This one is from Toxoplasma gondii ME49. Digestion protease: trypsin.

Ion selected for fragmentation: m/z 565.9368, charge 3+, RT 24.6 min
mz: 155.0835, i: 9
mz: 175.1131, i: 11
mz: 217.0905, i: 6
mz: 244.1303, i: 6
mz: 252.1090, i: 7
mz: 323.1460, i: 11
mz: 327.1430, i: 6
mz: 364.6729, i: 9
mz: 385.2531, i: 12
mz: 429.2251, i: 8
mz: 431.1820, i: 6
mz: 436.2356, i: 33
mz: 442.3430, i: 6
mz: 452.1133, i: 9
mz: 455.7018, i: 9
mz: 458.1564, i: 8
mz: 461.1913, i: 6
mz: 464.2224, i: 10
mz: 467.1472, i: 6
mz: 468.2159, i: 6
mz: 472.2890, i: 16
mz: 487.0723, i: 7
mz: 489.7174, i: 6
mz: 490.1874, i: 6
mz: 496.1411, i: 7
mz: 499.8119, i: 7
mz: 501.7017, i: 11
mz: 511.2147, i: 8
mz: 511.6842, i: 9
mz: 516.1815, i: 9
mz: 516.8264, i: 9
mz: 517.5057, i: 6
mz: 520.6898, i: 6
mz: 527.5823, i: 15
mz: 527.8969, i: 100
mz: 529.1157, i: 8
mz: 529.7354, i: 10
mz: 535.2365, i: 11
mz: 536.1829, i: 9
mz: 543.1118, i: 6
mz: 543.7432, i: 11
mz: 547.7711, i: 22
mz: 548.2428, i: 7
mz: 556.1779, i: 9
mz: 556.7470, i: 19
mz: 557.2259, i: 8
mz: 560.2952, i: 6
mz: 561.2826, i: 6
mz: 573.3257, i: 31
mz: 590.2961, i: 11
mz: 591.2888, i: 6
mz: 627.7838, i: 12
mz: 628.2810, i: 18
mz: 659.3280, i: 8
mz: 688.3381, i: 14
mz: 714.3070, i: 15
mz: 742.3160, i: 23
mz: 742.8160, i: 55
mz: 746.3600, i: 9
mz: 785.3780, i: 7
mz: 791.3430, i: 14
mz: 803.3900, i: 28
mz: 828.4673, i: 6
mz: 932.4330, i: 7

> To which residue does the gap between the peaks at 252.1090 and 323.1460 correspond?
The separation is 71.0370, consistent with alanine (A) at residue mass 71.0371.

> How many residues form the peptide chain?
Number of residues: 16.

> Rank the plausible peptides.
NHALPGSSEDDTSPIR (0.99)

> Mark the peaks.
252.1090 b2, 323.1460 b3, 385.2531 y3, 436.2356 b4, 472.2890 y4, 573.3257 y5, 590.2961 b6, 659.3280 b7-H2O, 746.3600 b8-H2O, 785.3780 y7-H2O, 803.3900 y7, 932.4330 y8